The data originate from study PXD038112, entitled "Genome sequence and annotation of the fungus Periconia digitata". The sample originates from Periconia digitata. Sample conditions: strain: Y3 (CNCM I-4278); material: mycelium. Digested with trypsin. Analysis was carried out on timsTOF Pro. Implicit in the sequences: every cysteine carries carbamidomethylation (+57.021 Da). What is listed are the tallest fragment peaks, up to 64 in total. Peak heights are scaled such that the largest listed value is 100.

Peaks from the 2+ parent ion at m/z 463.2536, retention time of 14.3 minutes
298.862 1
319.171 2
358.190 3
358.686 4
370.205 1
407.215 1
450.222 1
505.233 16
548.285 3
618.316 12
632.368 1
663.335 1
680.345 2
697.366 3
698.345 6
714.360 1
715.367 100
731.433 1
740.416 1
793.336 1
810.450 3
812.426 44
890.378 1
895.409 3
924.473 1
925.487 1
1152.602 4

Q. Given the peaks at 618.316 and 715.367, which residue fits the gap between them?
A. The observed gap, 97.051, agrees with the residue mass of proline (P), 97.053.

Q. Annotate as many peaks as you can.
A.
319.171 → y_3
505.233 → y_5
618.316 → y_6
715.367 → y_7
358.190 → y_7^2
812.426 → y_8
697.366 → y_7-H2O
698.345 → y_7-NH3

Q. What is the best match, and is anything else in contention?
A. LPPIGEGSR (prob. 0.99)

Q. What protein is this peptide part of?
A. Meiotically up-regulated protein Msb1/Mug8 domain-containing protein (PDIGIT_LOCUS4572, A0A9W4UC31), residues 432 to 440.

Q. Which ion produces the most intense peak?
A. m/z 715.367 is labelled y_7, which refers to the last 7 residues (PIGEGSR), charge 1+.